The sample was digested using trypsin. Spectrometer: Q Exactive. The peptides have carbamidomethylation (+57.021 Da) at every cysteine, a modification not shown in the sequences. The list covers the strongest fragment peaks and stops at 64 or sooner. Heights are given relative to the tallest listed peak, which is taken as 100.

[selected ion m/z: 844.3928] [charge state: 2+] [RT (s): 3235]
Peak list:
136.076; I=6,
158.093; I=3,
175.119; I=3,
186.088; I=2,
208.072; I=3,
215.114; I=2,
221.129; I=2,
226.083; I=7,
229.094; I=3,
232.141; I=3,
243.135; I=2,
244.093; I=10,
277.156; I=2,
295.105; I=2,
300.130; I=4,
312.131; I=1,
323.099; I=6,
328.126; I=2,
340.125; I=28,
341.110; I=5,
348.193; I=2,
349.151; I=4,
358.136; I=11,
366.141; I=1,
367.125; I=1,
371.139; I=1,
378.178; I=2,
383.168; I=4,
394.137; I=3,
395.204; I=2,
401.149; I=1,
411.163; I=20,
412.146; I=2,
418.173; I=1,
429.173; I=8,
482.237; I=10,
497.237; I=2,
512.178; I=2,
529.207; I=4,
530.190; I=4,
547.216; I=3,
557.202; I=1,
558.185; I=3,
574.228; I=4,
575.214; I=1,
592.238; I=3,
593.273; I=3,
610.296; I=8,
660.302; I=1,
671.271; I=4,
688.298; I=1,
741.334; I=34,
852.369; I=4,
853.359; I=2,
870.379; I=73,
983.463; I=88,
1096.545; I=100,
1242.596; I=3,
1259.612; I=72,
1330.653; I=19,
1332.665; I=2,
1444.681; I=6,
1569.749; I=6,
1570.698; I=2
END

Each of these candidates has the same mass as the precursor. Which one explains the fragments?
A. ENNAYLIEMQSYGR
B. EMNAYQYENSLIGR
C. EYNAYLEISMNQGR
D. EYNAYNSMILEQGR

Candidate A.

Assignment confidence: 0.99
Ion assignments: 136.076 = Imm-Y, 158.093 = y1-NH3, 175.119 = y1, 186.088 = int NA, 215.114 = y2-NH3, 226.083 = b2-H2O, 229.094 = int NN, 232.141 = y2, 243.135 = int IE, 244.093 = b2, 277.156 = int YL, 300.130 = int NNA, 340.125 = b3-H2O, 341.110 = b3-NH3, 348.193 = int AYL, 349.151 = int NAY, 358.136 = b3, 378.178 = y3-NH3, 395.204 = y3, 411.163 = b4-H2O, 412.146 = b4-NH3, 429.173 = b4, 482.237 = y4, 574.228 = b5-H2O, 575.214 = b5-NH3, 592.238 = b5, 593.273 = y5-NH3, 610.296 = y5, 688.298 = b6-NH3, 741.334 = y6, 852.369 = y7-H2O, 853.359 = y7-NH3, 870.379 = y7, 983.463 = y8, 1096.545 = y9, 1242.596 = y10-NH3, 1259.612 = y10, 1330.653 = y11, 1444.681 = y12